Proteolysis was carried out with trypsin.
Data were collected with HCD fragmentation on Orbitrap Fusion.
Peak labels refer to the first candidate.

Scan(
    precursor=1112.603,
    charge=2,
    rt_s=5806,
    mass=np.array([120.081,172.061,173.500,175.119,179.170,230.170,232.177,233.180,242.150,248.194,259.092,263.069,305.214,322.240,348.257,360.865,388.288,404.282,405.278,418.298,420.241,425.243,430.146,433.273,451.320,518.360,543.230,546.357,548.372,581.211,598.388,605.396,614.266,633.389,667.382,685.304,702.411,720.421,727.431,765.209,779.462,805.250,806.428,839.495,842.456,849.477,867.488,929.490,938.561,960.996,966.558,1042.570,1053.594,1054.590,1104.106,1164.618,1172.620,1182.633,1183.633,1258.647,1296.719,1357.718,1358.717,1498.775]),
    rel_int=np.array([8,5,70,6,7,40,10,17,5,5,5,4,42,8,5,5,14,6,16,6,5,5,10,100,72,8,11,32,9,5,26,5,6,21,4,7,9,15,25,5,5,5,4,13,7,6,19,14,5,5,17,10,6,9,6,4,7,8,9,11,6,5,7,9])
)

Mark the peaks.
120.08 is imm(F) | 305.21 is intact tag | 405.28 is a(1) | 433.27 is b(1) | 451.32 is y(1) | 518.36 is a(2) | 546.36 is b(2) | 598.39 is y(2) | 605.40 is a(3) | 633.39 is b(3) | 702.41 is b(4)-18 | 720.42 is b(4) | 727.43 is y(3) | 839.50 is a(5) | 842.46 is y(4) | 849.48 is b(5)-18 | 867.49 is b(5) | 929.49 is y(5) | 938.56 is a(6) | 966.56 is b(6) | 1042.57 is y(6) | 1053.59 is b(7) | 1164.62 is b(8)-18 | 1182.63 is b(8) | 1183.63 is b(8) isotope | 1258.65 is y(8) | 1357.72 is y(9) | 1358.72 is y(9) isotope

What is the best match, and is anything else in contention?
[TMTpro]-QISSFVSEISDEFK[TMTpro]
Posterior probability: 99%

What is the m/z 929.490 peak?
The peak at m/z 929.490 is assigned to y(5), which represents the last 5 residues (SDEFK), charge 1+.

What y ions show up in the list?
y1, y2, y3, y4, y5, y6, y8 and y9.

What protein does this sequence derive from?
Coatomer subunit gamma-2 (Copg2, D4ABY2), residues 363 to 376.

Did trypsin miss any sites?
None present.